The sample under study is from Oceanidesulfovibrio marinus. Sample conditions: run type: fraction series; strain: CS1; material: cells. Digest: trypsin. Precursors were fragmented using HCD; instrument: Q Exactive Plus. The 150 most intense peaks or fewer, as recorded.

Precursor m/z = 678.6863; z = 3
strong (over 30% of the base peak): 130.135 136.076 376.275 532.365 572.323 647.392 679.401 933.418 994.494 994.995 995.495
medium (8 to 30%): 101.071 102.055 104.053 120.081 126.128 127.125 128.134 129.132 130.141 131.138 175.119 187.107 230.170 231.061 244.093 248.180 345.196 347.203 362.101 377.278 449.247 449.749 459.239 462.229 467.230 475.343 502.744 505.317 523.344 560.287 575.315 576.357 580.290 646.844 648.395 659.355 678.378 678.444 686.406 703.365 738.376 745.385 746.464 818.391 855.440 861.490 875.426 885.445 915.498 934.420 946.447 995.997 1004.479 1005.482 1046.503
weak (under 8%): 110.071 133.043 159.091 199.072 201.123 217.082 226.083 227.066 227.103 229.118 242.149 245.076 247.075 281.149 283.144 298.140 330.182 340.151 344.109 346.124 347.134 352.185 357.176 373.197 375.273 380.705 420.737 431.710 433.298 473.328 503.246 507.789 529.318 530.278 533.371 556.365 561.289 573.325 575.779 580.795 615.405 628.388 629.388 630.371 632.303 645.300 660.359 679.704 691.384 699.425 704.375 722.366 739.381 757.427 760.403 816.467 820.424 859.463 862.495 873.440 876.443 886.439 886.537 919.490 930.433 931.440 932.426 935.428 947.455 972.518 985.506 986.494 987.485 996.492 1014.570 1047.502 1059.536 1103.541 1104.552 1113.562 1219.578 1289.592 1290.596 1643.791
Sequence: [+229.1629]-GGDIMDDLQDVNGVK[+229.1629]
Estimated confidence: 0.90
Elemental formula: C80[13C]8H146N20[15N]2O30S; Theoretical neutral mass: 2033.0505 Da; Explained intensity: 31%; Bonds covered: 10 of 14; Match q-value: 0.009; From protein: Alanine--tRNA ligase (alaS, A0ABX6NMT4); Location: 770-784; Organism: Oceanidesulfovibrio marinus; Observed mass: 2033.037 Da; Residues whose order the peaks leave open: G1-D3, Q9-D10, V11-N12
Peak labels: 376.28 y1, 475.34 y2, 532.37 y3, 459.24 b3, 572.32 b4, 703.37 b5, 818.39 b6, 933.42 b7, 1046.50 b8, 1289.59 b10, 357.18 DLQ internal, 362.10 MDD internal, 101.07 imm Q, 104.05 imm M, 230.17 whole tag, 126.13 reporter ion, 127.13 reporter ion, 128.13 reporter ion, 129.13 reporter ion, 130.14 reporter ion, 130.14 reporter ion, 131.14 reporter ion, 377.28 y1 isotope, 533.37 y3 isotope, 573.33 b4 isotope, 704.38 b5 isotope, 934.42 b7 isotope, 935.43 b7 2nd isotope, 1047.50 b8 isotope, 1290.60 b10 isotope